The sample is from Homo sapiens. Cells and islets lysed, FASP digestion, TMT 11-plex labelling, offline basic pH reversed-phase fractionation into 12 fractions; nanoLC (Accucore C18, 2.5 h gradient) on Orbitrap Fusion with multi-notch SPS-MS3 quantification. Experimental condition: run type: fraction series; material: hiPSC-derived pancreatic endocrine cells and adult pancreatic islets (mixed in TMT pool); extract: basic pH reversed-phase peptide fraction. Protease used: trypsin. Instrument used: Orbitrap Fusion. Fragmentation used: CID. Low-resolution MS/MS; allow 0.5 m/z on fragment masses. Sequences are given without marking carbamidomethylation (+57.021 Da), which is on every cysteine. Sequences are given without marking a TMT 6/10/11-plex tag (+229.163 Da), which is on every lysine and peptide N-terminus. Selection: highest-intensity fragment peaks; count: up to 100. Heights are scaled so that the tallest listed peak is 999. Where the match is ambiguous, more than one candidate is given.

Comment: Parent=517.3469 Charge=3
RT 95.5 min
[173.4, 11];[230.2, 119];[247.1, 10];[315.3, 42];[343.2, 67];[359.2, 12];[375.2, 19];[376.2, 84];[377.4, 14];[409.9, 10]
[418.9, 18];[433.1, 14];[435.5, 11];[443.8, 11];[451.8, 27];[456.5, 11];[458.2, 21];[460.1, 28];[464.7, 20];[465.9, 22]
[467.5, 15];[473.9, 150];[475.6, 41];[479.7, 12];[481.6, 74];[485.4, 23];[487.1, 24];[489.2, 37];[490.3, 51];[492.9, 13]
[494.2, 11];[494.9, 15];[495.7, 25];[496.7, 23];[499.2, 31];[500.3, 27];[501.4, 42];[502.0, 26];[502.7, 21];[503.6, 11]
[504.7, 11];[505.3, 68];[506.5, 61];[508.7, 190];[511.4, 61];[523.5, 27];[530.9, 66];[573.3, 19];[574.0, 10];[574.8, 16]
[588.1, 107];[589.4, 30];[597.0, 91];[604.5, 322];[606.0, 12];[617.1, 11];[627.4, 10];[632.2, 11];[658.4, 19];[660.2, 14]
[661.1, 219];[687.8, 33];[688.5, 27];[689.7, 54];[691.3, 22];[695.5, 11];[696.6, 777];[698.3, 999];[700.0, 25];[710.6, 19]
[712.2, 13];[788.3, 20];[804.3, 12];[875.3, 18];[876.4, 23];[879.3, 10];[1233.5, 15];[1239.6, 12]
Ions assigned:
604.5	y6^2
473.9	b4^2
588.1	b6^2
376.2	y1
481.6	y4^2
505.3	y2
343.2	b1
530.9	y5^2
490.3	b2
315.3	a1
589.4	b3
523.5	b5^2
377.4	y1 M+1
Rank 1: LFVKVEK
P(correct): 99%
Modified residues: only the fixed ones; Monoisotopic mass: 1549.0212 Da; Mass error: -1.5 ppm; Share of listed intensity explained: 23%; Backbone bonds with an ion: 6 of 6; Protein match: Cytoskeleton-associated protein 4 (CKAP4, Q07065); Protein's organism: Homo sapiens; Residues the ladder does not order: none